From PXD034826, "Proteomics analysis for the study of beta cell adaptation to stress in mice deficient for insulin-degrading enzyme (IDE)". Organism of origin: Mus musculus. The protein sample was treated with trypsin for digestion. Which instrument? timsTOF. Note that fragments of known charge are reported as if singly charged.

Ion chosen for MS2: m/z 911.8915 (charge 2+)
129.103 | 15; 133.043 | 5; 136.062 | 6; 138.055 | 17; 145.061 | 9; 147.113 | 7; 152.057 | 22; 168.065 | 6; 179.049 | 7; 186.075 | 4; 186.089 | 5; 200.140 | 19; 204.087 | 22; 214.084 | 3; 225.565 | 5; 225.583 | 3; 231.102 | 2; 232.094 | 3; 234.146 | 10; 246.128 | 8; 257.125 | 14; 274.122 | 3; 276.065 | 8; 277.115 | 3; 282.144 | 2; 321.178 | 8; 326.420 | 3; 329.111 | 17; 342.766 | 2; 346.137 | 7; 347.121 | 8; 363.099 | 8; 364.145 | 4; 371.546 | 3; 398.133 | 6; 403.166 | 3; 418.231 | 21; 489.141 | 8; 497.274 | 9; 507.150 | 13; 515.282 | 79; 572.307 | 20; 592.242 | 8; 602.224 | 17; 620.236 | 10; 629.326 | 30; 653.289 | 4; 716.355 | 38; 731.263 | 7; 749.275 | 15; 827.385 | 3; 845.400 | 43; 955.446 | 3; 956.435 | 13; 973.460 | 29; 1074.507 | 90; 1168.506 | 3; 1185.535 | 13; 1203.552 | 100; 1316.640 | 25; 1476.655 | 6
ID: SGSDC[Carbamidomethyl]LETQESGGPPSSK (secure, 99%)
Mods: carbamidomethylation on C5
Monoisotopic mass: 1821.7687 Da
Mass error: -0.1 ppm
Bonds covered: 16 of 17
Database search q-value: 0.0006
Organism: Mus musculus
Precursor neutral mass: 1821.768 Da
Order taken from the database: S1-G2
Assigned peaks:
129.103 | 15 (y1-H2O+); 133.043 | 5 (immonium C(cam)); 136.062 | 6 (unknown); 138.055 | 17 (unknown); 145.061 | 9 (b2+); 147.113 | 7 (y1+); 152.057 | 22 (unknown); 168.065 | 6 (unknown); 179.049 | 7 (unknown); 186.075 | 4 (unknown); 186.089 | 5 (unknown); 200.140 | 19 (unknown); 204.087 | 22 (unknown); 214.084 | 3 (b3-H2O+); 225.565 | 5 (unknown); 225.583 | 3 (unknown); 231.102 | 2 (unknown); 232.094 | 3 (b3+); 234.146 | 10 (y2+); 246.128 | 8 (int(C[Carbamidomethyl]L-CO)); 257.125 | 14 (unknown); 274.122 | 3 (int(C[Carbamidomethyl]L)); 276.065 | 8 (int(DC[Carbamidomethyl])); 277.115 | 3 (unknown); 282.144 | 2 (int(PPS)); 321.178 | 8 (y3+); 326.420 | 3 (unknown); 329.111 | 17 (b4-H2O+); 342.766 | 2 (unknown); 346.137 | 7 (unknown); 347.121 | 8 (b4+); 363.099 | 8 (int(SDC[Carbamidomethyl])); 364.145 | 4 (unknown); 371.546 | 3 (unknown); 398.133 | 6 (unknown); 403.166 | 3 (int(C[Carbamidomethyl]LE)); 418.231 | 21 (y4+); 489.141 | 8 (b5-H2O+); 497.274 | 9 (y5-H2O+); 507.150 | 13 (b5+); 515.282 | 79 (y5+); 572.307 | 20 (y6+); 592.242 | 8 (a6+); 602.224 | 17 (b6-H2O+); 620.236 | 10 (b6+); 629.326 | 30 (y7+); 653.289 | 4 (unknown); 716.355 | 38 (y8+); 731.263 | 7 (b7-H2O+); 749.275 | 15 (b7+); 827.385 | 3 (y9-H2O+); 845.400 | 43 (y9+); 955.446 | 3 (y10-H2O+); 956.435 | 13 (y10-NH3+); 973.460 | 29 (y10+); 1074.507 | 90 (y11+); 1168.506 | 3 (unknown); 1185.535 | 13 (y12-H2O+); 1203.552 | 100 (y12+); 1316.640 | 25 (y13+); 1476.655 | 6 (y14+)